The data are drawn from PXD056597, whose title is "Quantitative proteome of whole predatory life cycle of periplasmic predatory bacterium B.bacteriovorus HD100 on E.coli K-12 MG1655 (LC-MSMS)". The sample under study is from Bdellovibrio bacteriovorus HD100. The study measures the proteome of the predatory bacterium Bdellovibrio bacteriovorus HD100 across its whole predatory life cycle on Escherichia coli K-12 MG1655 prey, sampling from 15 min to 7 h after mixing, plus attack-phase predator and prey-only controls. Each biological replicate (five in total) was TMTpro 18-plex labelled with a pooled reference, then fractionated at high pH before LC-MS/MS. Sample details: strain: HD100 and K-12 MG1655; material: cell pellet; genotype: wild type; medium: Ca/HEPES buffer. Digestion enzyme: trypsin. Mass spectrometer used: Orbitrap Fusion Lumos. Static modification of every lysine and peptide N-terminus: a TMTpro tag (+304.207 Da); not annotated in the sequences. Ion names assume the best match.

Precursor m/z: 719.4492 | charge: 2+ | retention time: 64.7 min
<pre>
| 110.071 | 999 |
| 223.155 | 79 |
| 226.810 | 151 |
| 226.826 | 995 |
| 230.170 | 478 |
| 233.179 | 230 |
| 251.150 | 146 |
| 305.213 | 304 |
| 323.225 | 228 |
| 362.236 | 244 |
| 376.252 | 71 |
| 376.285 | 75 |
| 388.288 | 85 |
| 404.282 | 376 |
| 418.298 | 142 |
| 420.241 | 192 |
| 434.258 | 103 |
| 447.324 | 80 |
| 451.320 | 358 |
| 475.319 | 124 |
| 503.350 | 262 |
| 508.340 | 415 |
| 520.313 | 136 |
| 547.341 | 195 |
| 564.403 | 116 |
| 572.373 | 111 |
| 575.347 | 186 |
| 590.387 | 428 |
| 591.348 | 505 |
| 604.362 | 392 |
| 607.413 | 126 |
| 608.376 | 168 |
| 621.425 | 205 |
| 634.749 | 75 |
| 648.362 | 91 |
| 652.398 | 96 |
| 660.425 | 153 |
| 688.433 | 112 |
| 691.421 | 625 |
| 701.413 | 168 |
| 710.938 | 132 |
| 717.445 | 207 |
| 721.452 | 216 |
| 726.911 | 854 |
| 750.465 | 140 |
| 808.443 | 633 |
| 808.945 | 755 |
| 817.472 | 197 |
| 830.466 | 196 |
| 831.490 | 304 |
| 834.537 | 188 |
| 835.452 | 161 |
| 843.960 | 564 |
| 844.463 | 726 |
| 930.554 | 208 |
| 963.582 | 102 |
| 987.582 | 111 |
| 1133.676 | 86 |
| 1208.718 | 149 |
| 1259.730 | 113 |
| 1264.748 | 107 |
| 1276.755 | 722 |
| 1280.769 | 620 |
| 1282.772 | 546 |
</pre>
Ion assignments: 590.387 = y3-NH3 | 508.340 = y2 | 604.362 = b3 | 451.320 = y1 | 305.213 = whole tag | 831.490 = b5 | 362.236 = b1 | 721.452 = y4 | 930.554 = b6 | 717.445 = b4 | 834.537 = y5 | 710.938 = p-NH3 2+ | 607.413 = y3 | 475.319 = b2 | 987.582 = b7 | 963.582 = y6 | 447.324 = a2
Candidate: GLEINVGK (confident, 99%)
Molecular formula: C52[13C]14H114N12[15N]4O18
Calculated mass: 1436.8848 Da
Precursor mass error: -0.7 ppm
Cleavages seen: 7 of 7
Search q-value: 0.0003
Source protein: Dihydrolipoyl dehydrogenase (lpdA, Q6MJP0)